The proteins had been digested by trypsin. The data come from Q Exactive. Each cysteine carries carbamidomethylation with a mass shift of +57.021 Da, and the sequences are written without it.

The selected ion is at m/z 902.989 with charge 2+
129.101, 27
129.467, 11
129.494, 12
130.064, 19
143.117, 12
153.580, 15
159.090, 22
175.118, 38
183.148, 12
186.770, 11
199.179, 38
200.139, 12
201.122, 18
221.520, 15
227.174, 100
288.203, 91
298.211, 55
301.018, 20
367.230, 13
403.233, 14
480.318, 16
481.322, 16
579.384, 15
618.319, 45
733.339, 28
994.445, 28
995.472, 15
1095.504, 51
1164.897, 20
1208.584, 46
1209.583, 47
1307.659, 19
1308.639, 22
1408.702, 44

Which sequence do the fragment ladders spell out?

For precursor m/z 902.989 and charge 2+: neutral mass 1803.963 Da.

y fragments, read from the C-terminus, starting with one water and one proton (19.018):
y1 175.118: +156.100 = R
y2 288.203: +113.085 = L/I
y3 403.233: +115.030 = D
y5 618.319: +215.086 = perhaps N + T, or Q + S (order unknown)
y6 733.339: +115.020 = D
y8 994.445: +261.106 = perhaps F + N (order unknown)
y9 1095.504: +101.059 = T
y10 1208.584: +113.080 = L/I
y11 1307.659: +99.075 = V
y12 1408.702: +101.043 = T
Intact peptide (MH+) less the final y ion: 396.27 = a gap, not read here

b series, N-terminal residue first, counted from a proton (1.007):
b2 227.174: +226.167 = a gap consistent with L/I + L/I
b3 298.211: +71.037 = A

Across the two ladders, b 298.211 to the complement of y 1408.702: 99.07 = V

Sequence with mass gaps: (226.167 Da)AVTVLT(261.106 Da)D(215.086 Da)DLR. L is written for L/I.

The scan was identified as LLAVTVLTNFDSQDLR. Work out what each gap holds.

Gap 226.167 -> LL (226.168)
Gap 261.106 -> NF (261.111)
Gap 215.086 -> SQ (215.091)
Total: 1803.973 Da calculated, 1803.963 Da from the precursor.

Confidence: 0.99
Peak identities:
175.118	y1
199.179	a2
201.122	VT internal
227.174	b2
288.203	y2
298.211	b3
403.233	y3
480.318	b5-H2O
579.384	b6-H2O
618.319	y5
733.339	y6
994.445	y8
1095.504	y9
1208.584	y10
1209.583	y10 isotope
1307.659	y11
1408.702	y12